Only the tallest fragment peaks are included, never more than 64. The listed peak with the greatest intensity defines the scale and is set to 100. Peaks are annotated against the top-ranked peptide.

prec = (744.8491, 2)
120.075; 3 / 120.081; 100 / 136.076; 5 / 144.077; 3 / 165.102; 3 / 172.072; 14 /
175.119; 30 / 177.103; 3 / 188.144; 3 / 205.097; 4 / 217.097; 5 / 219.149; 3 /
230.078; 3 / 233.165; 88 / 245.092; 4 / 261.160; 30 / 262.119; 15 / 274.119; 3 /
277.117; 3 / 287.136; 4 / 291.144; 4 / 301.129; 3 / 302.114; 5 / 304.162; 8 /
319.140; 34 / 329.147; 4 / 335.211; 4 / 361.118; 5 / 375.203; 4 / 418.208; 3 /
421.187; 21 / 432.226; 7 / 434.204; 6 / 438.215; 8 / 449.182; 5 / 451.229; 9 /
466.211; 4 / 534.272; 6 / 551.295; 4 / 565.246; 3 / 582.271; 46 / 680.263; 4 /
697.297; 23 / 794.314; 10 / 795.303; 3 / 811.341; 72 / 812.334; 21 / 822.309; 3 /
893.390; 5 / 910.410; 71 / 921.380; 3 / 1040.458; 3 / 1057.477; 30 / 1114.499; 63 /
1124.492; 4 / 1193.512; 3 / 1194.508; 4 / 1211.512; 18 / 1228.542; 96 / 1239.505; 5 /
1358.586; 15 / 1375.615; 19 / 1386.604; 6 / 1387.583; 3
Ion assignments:
175.119 → y1+ +R
304.162 → y2+ +E
451.229 → y3+ +F
582.271 → y4+ +M
697.297 → y5+ +D
811.341 → y6+ +N
910.410 → y7+ +V
1057.477 → y8+ +F
1114.499 → y9+ +G
1228.542 → y10+ +N
1375.615 → y11+ +F
261.160 → b2+ +IF
375.203 → b3+ +N
432.226 → b4+ +G
287.136 → y2-NH3+
434.204 → y3-NH3+
565.246 → y4-NH3+
794.314 → y6-NH3+
893.390 → y7-NH3+
1040.458 → y8-NH3+
1211.512 → y10-NH3+
1358.586 → y11-NH3+
233.165 → a2+
144.077 → internal NG-CO
172.072 → internal NG
177.103 → internal GF-CO
205.097 → internal GF
230.078 → internal ND
262.119 → internal FN
277.117 → internal FE
319.140 → internal FNG
329.147 → internal VND
361.118 → internal NDM
418.208 → internal NGFV
466.211 → internal FNGF
120.081 → Imm-F
Hits:
1. IFNGFVNDMFER (0.99)
Modified residues: none; Elemental formula: C68H97N17O19S; Monoisotopic mass: 1487.6867 Da; Peptide ends: one end was not made by the enzyme; Order taken from the database: none

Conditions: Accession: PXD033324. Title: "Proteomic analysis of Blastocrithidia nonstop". Sample conditions: organism: Blastocrithidia nonstop; strain: p57; material: cells; extract: tryptic peptides (FASP). Peptides were generated by digestion with trypsin. These are HCD spectra acquired on LTQ Orbitrap Elite.